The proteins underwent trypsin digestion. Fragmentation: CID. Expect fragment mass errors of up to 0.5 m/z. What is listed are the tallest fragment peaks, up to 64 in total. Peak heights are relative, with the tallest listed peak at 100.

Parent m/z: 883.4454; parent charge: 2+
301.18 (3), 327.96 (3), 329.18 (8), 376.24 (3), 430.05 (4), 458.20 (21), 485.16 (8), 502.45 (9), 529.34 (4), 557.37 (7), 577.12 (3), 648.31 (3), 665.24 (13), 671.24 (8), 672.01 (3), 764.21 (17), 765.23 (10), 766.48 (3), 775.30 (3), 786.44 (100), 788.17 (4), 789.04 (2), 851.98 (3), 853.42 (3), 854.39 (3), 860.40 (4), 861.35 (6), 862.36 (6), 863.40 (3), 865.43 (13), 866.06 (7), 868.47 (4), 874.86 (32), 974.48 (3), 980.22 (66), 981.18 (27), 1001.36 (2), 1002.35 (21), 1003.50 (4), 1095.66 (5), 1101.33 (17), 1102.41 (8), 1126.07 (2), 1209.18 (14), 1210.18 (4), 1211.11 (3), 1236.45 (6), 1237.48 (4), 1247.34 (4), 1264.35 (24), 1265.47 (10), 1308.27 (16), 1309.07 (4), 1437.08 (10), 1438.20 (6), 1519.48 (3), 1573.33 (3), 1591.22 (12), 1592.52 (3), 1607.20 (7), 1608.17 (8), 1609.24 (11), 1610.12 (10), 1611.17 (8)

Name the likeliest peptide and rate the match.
{"[TMT6plex]-VEVNDSEVYPTER": "99%"}

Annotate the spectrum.
  301.18 a1
  329.18 b1
  430.05 a2
  458.20 b2
  485.16 y4-NH3
  529.34 a3
  557.37 b3
  665.24 y5
  671.24 b4
  764.21 y6
  765.23 y6 iso1
  786.44 b5
  980.22 y8
  981.18 y8 iso1
  1002.35 b7
  1003.50 b7 iso1
  1101.33 b8
  1102.41 b8 iso1
  1209.18 y10
  1210.18 y10 iso1
  1236.45 a9
  1247.34 b9-NH3
  1264.35 b9
  1265.47 b9 iso1
  1308.27 y11
  1309.07 y11 iso1

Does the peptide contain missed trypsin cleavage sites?
Zero.

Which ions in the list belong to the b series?
b1, b2, b3, b4, b5, b7, b8 and b9.